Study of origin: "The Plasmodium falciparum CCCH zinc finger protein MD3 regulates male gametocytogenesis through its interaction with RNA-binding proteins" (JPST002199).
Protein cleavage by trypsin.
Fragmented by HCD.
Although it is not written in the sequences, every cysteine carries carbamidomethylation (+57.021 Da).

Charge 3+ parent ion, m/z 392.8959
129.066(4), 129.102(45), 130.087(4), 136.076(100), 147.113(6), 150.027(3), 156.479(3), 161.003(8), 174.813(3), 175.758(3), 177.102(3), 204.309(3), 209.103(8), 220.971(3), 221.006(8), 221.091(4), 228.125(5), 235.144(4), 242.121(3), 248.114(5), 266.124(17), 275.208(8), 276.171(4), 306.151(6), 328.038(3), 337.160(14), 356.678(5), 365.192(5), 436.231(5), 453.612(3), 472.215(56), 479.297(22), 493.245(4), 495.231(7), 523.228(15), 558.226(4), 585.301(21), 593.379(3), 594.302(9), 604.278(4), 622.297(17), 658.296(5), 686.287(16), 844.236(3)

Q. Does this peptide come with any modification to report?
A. The answer is no.

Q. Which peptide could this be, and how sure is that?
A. ERADIIGFKK (98%)

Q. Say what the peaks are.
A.
- y1, 147.113
- y2, 275.208
- y4, 479.297
- b4, 472.215
- b5, 585.301
- y1-18, 129.102
- y1-17, 130.087

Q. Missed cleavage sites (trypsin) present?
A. Missed cleavages: 2; C-terminal to R2 and K9.

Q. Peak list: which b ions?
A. b4 and b5.

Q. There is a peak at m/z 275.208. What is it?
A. m/z 275.208 is labelled y2, which refers to the last 2 residues (KK), charge 1+.

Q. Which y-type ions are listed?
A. y1, y2 and y4.